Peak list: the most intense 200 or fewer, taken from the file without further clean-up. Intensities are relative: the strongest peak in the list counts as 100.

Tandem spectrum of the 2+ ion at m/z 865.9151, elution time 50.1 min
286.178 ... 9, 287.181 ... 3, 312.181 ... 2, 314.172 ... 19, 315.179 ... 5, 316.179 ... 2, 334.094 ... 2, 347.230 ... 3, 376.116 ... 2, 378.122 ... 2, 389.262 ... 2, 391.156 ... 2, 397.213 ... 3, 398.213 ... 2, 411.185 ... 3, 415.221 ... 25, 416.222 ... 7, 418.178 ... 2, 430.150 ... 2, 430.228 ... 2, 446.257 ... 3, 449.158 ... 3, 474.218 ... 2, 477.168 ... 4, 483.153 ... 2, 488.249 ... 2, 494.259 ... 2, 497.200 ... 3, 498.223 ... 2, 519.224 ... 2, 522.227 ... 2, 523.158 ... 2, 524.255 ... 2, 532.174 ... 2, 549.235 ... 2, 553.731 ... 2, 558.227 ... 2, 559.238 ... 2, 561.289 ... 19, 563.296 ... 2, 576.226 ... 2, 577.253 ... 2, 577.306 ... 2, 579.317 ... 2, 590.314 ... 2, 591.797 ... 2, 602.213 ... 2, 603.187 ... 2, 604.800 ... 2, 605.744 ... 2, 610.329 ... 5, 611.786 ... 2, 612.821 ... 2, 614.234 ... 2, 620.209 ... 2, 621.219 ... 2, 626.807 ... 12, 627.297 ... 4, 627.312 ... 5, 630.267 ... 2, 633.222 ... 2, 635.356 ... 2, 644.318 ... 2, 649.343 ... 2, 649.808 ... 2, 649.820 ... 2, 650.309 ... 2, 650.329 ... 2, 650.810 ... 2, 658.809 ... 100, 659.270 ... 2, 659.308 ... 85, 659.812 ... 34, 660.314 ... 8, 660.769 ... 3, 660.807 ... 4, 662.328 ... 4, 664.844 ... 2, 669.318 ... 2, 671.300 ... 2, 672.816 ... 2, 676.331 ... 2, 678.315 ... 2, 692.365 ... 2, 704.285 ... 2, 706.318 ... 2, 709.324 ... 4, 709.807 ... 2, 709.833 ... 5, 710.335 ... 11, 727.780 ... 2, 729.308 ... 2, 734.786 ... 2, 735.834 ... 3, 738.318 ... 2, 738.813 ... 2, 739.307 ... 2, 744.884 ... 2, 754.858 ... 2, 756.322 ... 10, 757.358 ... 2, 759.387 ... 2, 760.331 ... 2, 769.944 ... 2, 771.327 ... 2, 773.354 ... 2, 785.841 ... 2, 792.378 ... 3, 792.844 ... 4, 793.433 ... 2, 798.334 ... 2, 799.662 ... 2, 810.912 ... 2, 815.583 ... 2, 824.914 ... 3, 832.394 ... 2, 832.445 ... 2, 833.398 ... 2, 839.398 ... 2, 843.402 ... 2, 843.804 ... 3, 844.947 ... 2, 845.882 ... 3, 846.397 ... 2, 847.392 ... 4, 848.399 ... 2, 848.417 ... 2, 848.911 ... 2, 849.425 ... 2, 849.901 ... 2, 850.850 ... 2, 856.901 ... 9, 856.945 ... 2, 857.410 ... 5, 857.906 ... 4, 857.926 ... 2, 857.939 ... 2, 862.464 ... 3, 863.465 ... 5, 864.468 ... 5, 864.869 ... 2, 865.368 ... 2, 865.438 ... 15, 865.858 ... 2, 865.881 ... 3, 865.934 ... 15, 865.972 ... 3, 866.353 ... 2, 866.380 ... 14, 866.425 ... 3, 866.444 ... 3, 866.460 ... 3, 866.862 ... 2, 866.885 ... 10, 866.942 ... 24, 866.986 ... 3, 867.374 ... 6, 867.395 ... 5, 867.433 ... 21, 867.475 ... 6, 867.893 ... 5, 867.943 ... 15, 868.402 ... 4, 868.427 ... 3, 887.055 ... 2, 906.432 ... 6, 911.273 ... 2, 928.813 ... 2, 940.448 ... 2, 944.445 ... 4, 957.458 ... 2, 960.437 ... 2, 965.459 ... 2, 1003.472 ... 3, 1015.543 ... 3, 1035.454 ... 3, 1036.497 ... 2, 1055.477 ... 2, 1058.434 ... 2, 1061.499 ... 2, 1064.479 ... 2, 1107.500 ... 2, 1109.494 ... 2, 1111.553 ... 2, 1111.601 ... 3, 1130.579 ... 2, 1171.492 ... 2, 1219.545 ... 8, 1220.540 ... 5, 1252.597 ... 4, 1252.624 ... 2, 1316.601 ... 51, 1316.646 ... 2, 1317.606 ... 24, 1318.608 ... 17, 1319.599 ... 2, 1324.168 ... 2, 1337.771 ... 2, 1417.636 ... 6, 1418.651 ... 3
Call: [Acetyl]-SALTPPTDM[Oxidation]PTPTTDK - probable, 90%
Elemental formula: C73H119N17O29S | Calculated mass: 1729.8080 Da | Explained intensity: 52% | Protein match: Protein RUFY3 (RUFY3, Q7L099) | Location: 2-17 | Stretches of unproven order: S1-L3, P6-D8, P12-K16
Interpreted peaks: a3 286.178, a3 iso1 287.181, b3 314.172, b3 iso1 315.179, b3 iso2 316.179, b4-H2O 397.213, b4-H2O iso1 398.213, int(PPTD) 411.185, b4 415.221, b4 iso1 416.222, b5-H2O 494.259, y5 561.289, y12-CH4SO²⁺ 626.807, y12-CH4SO²⁺ iso1 627.312, y6-H2O 644.318, y12-H2O²⁺ 649.808, y12-H2O²⁺ iso1 650.309, y12-H2O²⁺ iso2 650.810, y12²⁺ 658.809, int(PTDM[Oxidation]PT) 659.270, y12²⁺ iso1 659.308, y12²⁺ iso2 659.812, y12²⁺ iso3 660.314, y6 662.328, b7-H2O 692.365, y13²⁺ 709.324, y14-NH3²⁺ 757.358, y7 759.387, y15-H2O²⁺ 792.378, parent-H2O²⁺ 856.901, parent-H2O²⁺ iso1 857.410, parent-H2O²⁺ iso2 857.906, y8 906.432, y11 1219.545, y11 iso1 1220.540, y12-CH4SO 1252.597, y12 1316.601, y12 iso1 1317.606, y12 iso2 1318.608, y13 1417.636, y13 iso1 1418.651

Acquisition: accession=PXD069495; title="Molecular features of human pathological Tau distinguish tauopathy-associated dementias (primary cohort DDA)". Sample from Homo sapiens. Sample conditions: material: cerebral cortex; clinical group: chronic traumatic encephalopathy; extract: sarkosyl-insoluble fraction. The digest was prepared with trypsin. The instrument was timsTOF Pro.